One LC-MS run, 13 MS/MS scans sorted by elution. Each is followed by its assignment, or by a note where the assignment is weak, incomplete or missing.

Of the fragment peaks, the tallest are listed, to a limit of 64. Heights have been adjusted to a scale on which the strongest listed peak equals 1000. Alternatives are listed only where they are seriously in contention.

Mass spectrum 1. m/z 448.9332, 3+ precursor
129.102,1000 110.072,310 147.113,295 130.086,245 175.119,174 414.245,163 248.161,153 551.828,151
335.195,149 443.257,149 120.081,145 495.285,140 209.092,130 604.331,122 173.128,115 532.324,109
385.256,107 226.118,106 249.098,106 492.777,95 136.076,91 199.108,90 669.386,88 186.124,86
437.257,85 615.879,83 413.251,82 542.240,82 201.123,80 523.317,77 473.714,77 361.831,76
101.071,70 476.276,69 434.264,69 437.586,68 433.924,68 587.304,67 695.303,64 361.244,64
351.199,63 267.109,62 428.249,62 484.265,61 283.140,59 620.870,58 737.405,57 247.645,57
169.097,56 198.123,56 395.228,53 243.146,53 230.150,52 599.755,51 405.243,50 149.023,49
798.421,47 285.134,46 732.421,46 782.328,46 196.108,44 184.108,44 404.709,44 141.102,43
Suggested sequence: NKISIK[+58.0055]QNITK [more likely than not]
Labelled peaks:
m/z 101.071: imm(Q)
m/z 129.102: y(1)-H2O
m/z 130.086: y(1)-NH3
m/z 147.113: y(1)
m/z 226.118: b(2)-NH3
m/z 230.150: y(2)-H2O
m/z 243.146: b(2)
m/z 248.161: y(2)
m/z 361.244: y(3)
m/z 395.228: y(6)++
m/z 428.249: internal IK[+58.0055]Q
m/z 443.257: b(4)
m/z 484.265: b(8)-NH3++
m/z 492.777: b(8)++
m/z 495.285: y(8)++
m/z 551.828: y(9)++
m/z 615.879: y(10)++

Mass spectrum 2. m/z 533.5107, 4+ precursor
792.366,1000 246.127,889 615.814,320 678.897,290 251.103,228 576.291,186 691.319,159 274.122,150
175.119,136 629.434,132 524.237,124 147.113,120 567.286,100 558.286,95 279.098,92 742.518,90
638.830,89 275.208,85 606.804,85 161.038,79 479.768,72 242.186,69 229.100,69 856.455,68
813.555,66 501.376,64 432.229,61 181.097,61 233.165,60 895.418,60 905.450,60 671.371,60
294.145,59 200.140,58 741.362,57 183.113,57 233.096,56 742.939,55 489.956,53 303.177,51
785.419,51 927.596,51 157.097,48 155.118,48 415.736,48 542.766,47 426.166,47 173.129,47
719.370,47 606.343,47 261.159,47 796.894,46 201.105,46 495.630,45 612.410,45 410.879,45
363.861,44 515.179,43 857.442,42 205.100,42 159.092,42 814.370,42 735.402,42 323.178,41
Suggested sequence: DYFLAAGYPPDHDKH[+57.0215]TVK [less likely] / DYFLAAGYPPDH[+57.0215]DKHTVK [less likely] / DYFLAAGYPPDHDK[+57.0215]HTVK [less likely]
Labelled peaks under the best match:
m/z 147.113: y(1)
m/z 251.103: a(2)
m/z 279.098: b(2)
m/z 410.879: y(10)+++
m/z 426.166: b(3)
m/z 558.286: y(9)-H2O++
m/z 567.286: y(9)++
m/z 606.804: y(10)-H2O++
m/z 615.814: y(10)++
m/z 796.894: y(14)++

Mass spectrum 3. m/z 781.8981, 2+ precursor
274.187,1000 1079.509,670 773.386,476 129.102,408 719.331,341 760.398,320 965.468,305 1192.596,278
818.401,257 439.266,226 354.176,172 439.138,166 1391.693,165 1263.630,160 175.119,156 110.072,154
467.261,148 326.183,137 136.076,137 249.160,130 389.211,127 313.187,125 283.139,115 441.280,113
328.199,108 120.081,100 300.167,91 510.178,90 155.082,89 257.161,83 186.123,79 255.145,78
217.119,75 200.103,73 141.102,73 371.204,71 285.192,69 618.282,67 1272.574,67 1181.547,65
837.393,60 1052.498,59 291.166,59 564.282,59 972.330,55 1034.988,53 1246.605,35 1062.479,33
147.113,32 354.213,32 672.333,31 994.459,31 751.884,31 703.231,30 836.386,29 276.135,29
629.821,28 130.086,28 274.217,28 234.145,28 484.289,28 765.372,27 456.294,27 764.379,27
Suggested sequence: [+43.0058]-KGAAINFVTNDDVR [highly likely]
Monoisotopic mass: 1561.7849 Da
Intensity explained: 61%
Labelled peaks:
m/z 120.081: imm(F)
m/z 175.119: y(1)
m/z 200.103: internal GAA
m/z 257.161: y(2)-NH3
m/z 274.187: y(2)
m/z 283.139: b(3)-NH3
m/z 300.167: b(3)
m/z 313.187: internal GAAI
m/z 354.176: b(4)-NH3
m/z 371.204: b(4)
m/z 389.211: y(3)
m/z 456.294: a(5)
m/z 467.261: b(5)-NH3
m/z 484.289: b(5)
m/z 618.282: y(5)
m/z 719.331: y(6)
m/z 773.386: p-NH3++
m/z 818.401: y(7)
m/z 965.468: y(8)
m/z 1062.479: y(9)-NH3
m/z 1079.509: y(9)
m/z 1192.596: y(10)
m/z 1246.605: y(11)-NH3
m/z 1263.630: y(11)
m/z 1272.574: b(12)-NH3
m/z 1391.693: y(13)

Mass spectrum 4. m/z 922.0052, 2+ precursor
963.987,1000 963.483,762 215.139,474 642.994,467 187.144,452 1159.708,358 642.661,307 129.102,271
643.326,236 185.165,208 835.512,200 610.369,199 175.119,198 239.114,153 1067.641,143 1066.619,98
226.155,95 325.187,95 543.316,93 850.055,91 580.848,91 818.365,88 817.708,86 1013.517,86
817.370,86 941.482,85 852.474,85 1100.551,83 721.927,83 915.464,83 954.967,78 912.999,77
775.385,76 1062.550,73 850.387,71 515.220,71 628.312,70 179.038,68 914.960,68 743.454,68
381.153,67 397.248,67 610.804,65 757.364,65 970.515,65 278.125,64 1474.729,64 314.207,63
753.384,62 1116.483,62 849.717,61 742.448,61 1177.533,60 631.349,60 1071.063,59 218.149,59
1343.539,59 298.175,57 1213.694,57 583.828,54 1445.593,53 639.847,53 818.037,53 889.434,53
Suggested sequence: HTFELFPNLPKPTATK picked at isotope +2 [more likely than not]
Labelled peaks:
m/z 129.102: y(1)-H2O
m/z 239.114: b(2)
m/z 515.220: b(4)
m/z 628.312: b(5)
m/z 742.448: y(7)
m/z 743.454: y(7) isotope
m/z 753.384: b(13)-NH3++
m/z 757.364: b(6)-H2O
m/z 775.385: b(6)
m/z 852.474: y(15)++
m/z 1066.619: y(10)
m/z 1213.694: y(11)

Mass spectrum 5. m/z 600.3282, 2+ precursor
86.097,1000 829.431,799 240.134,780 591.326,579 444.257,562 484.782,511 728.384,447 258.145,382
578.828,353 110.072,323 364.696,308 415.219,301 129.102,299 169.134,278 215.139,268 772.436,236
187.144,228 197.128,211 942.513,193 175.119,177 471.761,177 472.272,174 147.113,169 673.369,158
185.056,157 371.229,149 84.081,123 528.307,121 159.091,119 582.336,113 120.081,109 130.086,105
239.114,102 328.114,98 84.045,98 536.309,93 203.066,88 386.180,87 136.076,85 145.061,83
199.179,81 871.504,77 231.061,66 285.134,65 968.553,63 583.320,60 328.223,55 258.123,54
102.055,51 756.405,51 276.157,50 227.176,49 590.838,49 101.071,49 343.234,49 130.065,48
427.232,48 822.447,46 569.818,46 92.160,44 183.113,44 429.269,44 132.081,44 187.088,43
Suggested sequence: [+43.0058]-TLITHFPATR [highly likely]
Monoisotopic mass: 1198.6459 Da
Intensity explained: 67%
Labelled peaks:
m/z 86.097: imm(L/I)
m/z 110.072: imm(H)
m/z 120.081: imm(F)
m/z 145.061: b(1)
m/z 175.119: y(1)
m/z 187.144: internal IT-CO
m/z 197.128: internal IT-H2O
m/z 199.179: internal LI-CO
m/z 215.139: internal IT
m/z 227.176: internal LI
m/z 239.114: internal TH
m/z 240.134: b(2)-H2O
m/z 258.145: b(2)
m/z 285.134: internal HF
m/z 328.223: internal LIT
m/z 343.234: a(3)
m/z 364.696: y(6)++
m/z 371.229: b(3)
m/z 386.180: internal THF
m/z 415.219: y(7)++
m/z 427.232: b(7)++
m/z 444.257: y(4)
m/z 471.761: y(8)++
m/z 472.272: b(4)
m/z 528.307: y(9)++
m/z 591.326: y(5)
m/z 728.384: y(6)
m/z 756.405: b(6)
m/z 829.431: y(7)
m/z 942.513: y(8)

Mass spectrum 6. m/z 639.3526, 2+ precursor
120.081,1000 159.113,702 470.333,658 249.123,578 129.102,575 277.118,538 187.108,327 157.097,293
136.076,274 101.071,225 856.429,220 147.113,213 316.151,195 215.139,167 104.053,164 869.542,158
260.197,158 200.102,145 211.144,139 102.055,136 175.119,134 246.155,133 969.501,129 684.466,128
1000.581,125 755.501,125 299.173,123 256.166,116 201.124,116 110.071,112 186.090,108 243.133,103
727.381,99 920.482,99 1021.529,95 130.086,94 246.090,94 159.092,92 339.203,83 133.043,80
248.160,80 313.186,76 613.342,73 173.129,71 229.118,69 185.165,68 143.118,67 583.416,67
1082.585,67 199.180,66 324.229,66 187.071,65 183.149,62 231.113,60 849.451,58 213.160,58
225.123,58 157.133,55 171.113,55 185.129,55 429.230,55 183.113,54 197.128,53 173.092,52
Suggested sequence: FEMNATIPIIK picked at isotope +1 [almost certain]
Monoisotopic mass: 1275.6897 Da
Intensity explained: 45%
Labelled peaks:
m/z 102.055: imm(E)
m/z 104.053: imm(M)
m/z 120.081: imm(F)
m/z 129.102: y(1)-H2O
m/z 130.086: y(1)-NH3
m/z 147.113: y(1)
m/z 249.123: a(2)
m/z 260.197: y(2)
m/z 277.118: b(2)
m/z 324.229: internal IPI
m/z 470.333: y(4)
m/z 583.416: y(5)
m/z 684.466: y(6)
m/z 755.501: y(7)
m/z 869.542: y(8)
m/z 1000.581: y(9)

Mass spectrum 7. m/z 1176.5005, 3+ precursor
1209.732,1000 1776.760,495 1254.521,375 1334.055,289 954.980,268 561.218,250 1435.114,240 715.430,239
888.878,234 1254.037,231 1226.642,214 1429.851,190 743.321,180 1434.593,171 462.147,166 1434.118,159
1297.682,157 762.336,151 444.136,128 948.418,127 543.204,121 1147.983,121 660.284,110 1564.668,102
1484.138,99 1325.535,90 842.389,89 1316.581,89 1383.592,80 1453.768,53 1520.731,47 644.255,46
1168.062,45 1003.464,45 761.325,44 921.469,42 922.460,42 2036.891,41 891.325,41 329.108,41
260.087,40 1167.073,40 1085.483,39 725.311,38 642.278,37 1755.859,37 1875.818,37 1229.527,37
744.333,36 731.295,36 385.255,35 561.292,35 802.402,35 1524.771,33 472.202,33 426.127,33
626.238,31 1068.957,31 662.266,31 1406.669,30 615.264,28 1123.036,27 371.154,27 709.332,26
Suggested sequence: DSSGDVVTVC[+57.0215]PDSATC[+57.0215]VPDTFSGSHWGC[+57.0215]C[+57.0215]PLR picked at isotope +1 [almost certain]
Monoisotopic mass: 3525.4694 Da
Intensity explained: 49%
Labelled peaks:
m/z 260.087: internal SGD
m/z 329.108: b(4)-H2O
m/z 371.154: internal PDSA
m/z 385.255: y(3)
m/z 444.136: b(5)-H2O
m/z 462.147: b(5)
m/z 472.202: internal PDSAT
m/z 543.204: b(6)-H2O
m/z 561.218: b(6)
m/z 615.264: y(10)++
m/z 642.278: b(7)-H2O
m/z 660.284: b(7)
m/z 743.321: b(8)-H2O
m/z 761.325: b(8)
m/z 762.336: y(6)
m/z 842.389: b(9)-H2O
m/z 888.878: y(15)++
m/z 948.418: y(7)
m/z 1068.957: y(18)++
m/z 1085.483: y(8)
m/z 1147.983: y(20)++
m/z 1229.527: y(10)
m/z 1254.037: y(22)++
m/z 1316.581: y(11)
m/z 1325.535: y(23)-NH3++
m/z 1334.055: y(23)++
m/z 1383.592: y(24)++
m/z 1434.118: y(25)++
m/z 1564.668: y(13)
m/z 1776.760: y(15)
m/z 1875.818: y(16)

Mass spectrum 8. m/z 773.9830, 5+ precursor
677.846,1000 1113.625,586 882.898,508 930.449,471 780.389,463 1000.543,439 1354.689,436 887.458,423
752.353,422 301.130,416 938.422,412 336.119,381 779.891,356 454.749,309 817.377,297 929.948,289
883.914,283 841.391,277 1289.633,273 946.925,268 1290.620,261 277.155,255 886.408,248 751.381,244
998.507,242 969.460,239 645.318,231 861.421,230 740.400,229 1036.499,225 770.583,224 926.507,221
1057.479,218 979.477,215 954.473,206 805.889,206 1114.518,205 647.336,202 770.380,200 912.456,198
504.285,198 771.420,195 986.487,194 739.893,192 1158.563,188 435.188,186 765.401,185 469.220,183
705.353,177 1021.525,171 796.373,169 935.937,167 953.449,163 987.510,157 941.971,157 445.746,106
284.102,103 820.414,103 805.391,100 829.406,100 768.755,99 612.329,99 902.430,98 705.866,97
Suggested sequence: LRLESATHVTDEGMC[+57.0215]AVIDKC[+57.0215]PLLEELHITGNDK picked at isotope +1 [about even] / LRLESATHVTDEGMC[+57.0215]AVIDKC[+57.0215]PLLEELHITGN[+0.9840]DK [less likely]
Labelled peaks under the best match:
m/z 445.746: b(8)-H2O++
m/z 454.749: b(8)++
m/z 504.285: b(9)++
m/z 612.329: b(11)++
m/z 647.336: y(6)
m/z 705.353: b(13)++
m/z 739.893: y(13)++
m/z 740.400: y(13)++ isotope
m/z 770.380: p-NH3^5
m/z 770.583: p-NH3^5 isotope
m/z 796.373: b(21)+++
m/z 886.408: b(16)++
m/z 935.937: b(17)++
m/z 953.449: y(25)+++
m/z 986.487: y(26)+++
m/z 1290.620: b(23)-NH3++

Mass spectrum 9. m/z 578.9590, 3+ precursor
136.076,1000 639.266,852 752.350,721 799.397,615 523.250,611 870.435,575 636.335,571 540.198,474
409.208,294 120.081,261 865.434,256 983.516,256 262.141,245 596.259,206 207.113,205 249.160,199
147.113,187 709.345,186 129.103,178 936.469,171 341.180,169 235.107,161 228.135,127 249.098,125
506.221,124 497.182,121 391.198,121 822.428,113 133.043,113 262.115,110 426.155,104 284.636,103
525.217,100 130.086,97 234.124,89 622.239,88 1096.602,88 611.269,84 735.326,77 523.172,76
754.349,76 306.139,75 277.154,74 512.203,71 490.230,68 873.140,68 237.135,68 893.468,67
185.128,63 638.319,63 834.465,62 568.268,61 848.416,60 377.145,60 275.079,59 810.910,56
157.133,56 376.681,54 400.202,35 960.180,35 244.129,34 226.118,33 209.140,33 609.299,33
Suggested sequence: [+43.0058]-AC[+57.0215]QHVILAYLNFDK [highly likely]
Monoisotopic mass: 1733.8559 Da
Intensity explained: 83%
Labelled peaks:
m/z 120.081: imm(F)
m/z 129.103: y(1)-H2O
m/z 130.086: y(1)-NH3
m/z 133.043: imm(C(cam))
m/z 136.076: imm(Y)
m/z 147.113: y(1)
m/z 157.133: internal LA-CO
m/z 185.128: internal LA
m/z 207.113: internal AY-CO
m/z 209.140: internal HV-CO
m/z 228.135: internal LN
m/z 235.107: internal AY
m/z 237.135: internal HV
m/z 244.129: y(2)-H2O
m/z 249.160: internal YL-CO
m/z 262.141: y(2)
m/z 275.079: b(2)
m/z 277.154: internal YL
m/z 376.681: b(6)++
m/z 377.145: internal NFD
m/z 391.198: y(3)-H2O
m/z 400.202: y(6)++
m/z 409.208: y(3)
m/z 426.155: internal C[+57.0215]QH
m/z 490.230: internal LNFD
m/z 506.221: y(4)-NH3
m/z 512.203: a(4)
m/z 523.172: b(4)-NH3
m/z 523.250: y(4)
m/z 540.198: b(4)
m/z 611.269: a(5)
m/z 622.239: b(5)-NH3
m/z 636.335: y(5)
m/z 639.266: b(5)
m/z 735.326: b(6)-NH3
m/z 752.350: b(6)
m/z 799.397: y(6)
m/z 810.910: y(13)++
m/z 865.434: b(7)
m/z 870.435: y(7)
m/z 936.469: b(8)
m/z 983.516: y(8)
m/z 1096.602: y(9)

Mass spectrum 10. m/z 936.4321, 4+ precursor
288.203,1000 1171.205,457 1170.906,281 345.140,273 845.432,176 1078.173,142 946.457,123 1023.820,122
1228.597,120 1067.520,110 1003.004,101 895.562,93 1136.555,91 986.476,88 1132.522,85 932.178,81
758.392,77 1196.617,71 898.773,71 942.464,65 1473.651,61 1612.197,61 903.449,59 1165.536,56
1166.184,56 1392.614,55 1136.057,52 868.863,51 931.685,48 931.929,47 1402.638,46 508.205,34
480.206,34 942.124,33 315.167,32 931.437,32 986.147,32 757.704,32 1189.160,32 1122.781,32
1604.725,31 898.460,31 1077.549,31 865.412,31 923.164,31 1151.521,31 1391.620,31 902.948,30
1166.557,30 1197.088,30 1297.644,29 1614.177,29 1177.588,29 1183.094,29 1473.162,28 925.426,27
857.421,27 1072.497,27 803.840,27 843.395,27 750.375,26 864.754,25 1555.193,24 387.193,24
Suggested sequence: TQDYYNMMTHIAHELSDSSPGELYSNRVPDLR picked at isotope +3 [about even] / TQDYYN[+0.9840]MMTHIAHELSDSSPGELYSNRVPDLR picked at isotope +2 [about even]
Labelled peaks under the best match:
m/z 288.203: y(2)
m/z 345.140: b(3)
m/z 480.206: a(4)
m/z 508.205: b(4)
m/z 757.704: y(20)+++
m/z 758.392: y(13)++
m/z 803.840: b(13)++
m/z 845.432: y(15)++
m/z 864.754: y(23)+++
m/z 898.460: y(24)+++
m/z 902.948: y(16)++
m/z 903.449: y(16)++ isotope
m/z 931.437: p-NH3++++
m/z 931.685: p-NH3++++ isotope
m/z 931.929: p-NH3++++ 2nd isotope
m/z 932.178: p-NH3++++ 3rd isotope
m/z 942.124: y(25)+++
m/z 942.464: y(25)+++ isotope
m/z 946.457: y(17)++
m/z 1003.004: y(18)++
m/z 1023.820: y(27)+++
m/z 1067.520: y(19)++
m/z 1078.173: y(28)+++
m/z 1132.522: y(29)+++
m/z 1136.057: y(20)++
m/z 1136.555: y(20)++ isotope
m/z 1151.521: b(30)+++
m/z 1392.614: b(24)++
m/z 1612.197: b(28)-NH3++

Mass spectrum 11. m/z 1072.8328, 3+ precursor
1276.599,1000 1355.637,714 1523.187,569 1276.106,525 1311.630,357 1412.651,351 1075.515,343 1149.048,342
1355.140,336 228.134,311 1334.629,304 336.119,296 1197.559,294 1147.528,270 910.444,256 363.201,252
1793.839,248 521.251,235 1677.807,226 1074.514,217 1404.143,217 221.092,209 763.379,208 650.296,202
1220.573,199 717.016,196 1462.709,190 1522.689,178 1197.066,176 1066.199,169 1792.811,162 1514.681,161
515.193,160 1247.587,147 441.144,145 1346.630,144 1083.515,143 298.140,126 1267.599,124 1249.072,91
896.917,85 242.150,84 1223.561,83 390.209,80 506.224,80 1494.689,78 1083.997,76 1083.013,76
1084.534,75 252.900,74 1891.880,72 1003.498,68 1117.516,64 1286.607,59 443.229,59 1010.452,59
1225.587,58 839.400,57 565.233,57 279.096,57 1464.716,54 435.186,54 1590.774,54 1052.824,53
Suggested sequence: AVGYDSAGTVEC[+57.0215]LVDSQKNFYFLEMNTR picked at isotope +2 [almost certain]
Monoisotopic mass: 3213.4747 Da
Intensity explained: 74%
Labelled peaks:
m/z 221.092: internal GY
m/z 228.134: b(3)
m/z 279.096: internal YD
m/z 336.119: internal GYD
m/z 390.209: y(3)
m/z 435.186: internal VGYD
m/z 506.224: b(5)
m/z 521.251: y(4)
m/z 650.296: y(5)
m/z 763.379: y(6)
m/z 839.400: y(13)++
m/z 896.917: y(14)++
m/z 910.444: y(7)
m/z 1074.514: y(17)-NH3++
m/z 1083.013: y(17)++
m/z 1083.515: y(17)++ isotope
m/z 1147.528: y(18)++
m/z 1197.066: y(19)++
m/z 1197.559: y(19)++ isotope
m/z 1220.573: y(9)
m/z 1247.587: y(20)++
m/z 1267.599: y(21)-NH3++
m/z 1276.106: y(21)++
m/z 1276.599: y(21)++ isotope
m/z 1311.630: y(22)++
m/z 1334.629: y(10)
m/z 1346.630: y(23)-NH3++
m/z 1355.140: y(23)++
m/z 1355.637: y(23)++ isotope
m/z 1404.143: b(25)-H2O++
m/z 1412.651: y(24)++
m/z 1462.709: y(11)
m/z 1522.689: y(26)++
m/z 1523.187: y(26)++ isotope
m/z 1590.774: y(12)
m/z 1677.807: y(13)
m/z 1792.811: y(14)
m/z 1891.880: y(15)

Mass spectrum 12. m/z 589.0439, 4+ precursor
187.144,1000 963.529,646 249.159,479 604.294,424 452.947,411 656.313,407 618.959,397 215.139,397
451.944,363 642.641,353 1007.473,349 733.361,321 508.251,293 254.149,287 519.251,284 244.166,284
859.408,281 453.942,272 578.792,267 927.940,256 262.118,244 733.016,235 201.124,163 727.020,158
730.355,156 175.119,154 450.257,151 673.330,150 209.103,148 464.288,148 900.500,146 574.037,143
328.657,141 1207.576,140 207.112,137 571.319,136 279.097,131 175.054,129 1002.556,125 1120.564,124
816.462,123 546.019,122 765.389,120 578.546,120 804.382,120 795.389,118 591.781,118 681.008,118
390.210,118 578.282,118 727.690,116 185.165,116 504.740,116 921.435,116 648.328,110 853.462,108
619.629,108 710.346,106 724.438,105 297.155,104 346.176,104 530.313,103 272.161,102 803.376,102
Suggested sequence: [+43.0058]-LGTIAHEIMHSLGFFHEQSR [about even]
Labelled peaks:
m/z 175.119: y(1)
m/z 254.149: internal GTI-H2O
m/z 272.161: internal GTI
m/z 297.155: b(3)-H2O
m/z 328.657: y(5)++
m/z 390.210: y(3)
m/z 519.251: y(4)
m/z 604.294: y(10)++
m/z 618.959: y(15)+++
m/z 642.641: y(16)+++
m/z 656.313: y(5)
m/z 727.020: b(19)+++
m/z 733.016: y(19)+++
m/z 765.389: b(7)
m/z 803.376: y(6)
m/z 859.408: y(14)++
m/z 927.940: y(15)++
m/z 1007.473: y(8)
m/z 1120.564: y(9)
m/z 1207.576: y(10)

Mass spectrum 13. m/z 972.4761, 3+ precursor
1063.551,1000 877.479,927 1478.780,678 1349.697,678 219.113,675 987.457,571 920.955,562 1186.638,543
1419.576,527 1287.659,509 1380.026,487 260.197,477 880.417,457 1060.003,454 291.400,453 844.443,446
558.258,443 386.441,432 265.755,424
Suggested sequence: FAFPPSWLYVDNVEGEWGAFNDILK picked at isotope +1 [about even]
Labelled peaks:
m/z 219.113: b(2)
m/z 260.197: y(2)
m/z 877.479: y(8)
m/z 1063.551: y(9)

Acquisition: This one is from Nematostella vectensis. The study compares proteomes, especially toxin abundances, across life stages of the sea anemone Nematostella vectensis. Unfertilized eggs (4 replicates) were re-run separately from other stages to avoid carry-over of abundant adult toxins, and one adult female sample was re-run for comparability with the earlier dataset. Proteins were cut into peptides with trypsin. MS2 spectra: HCD, acquired on Q Exactive.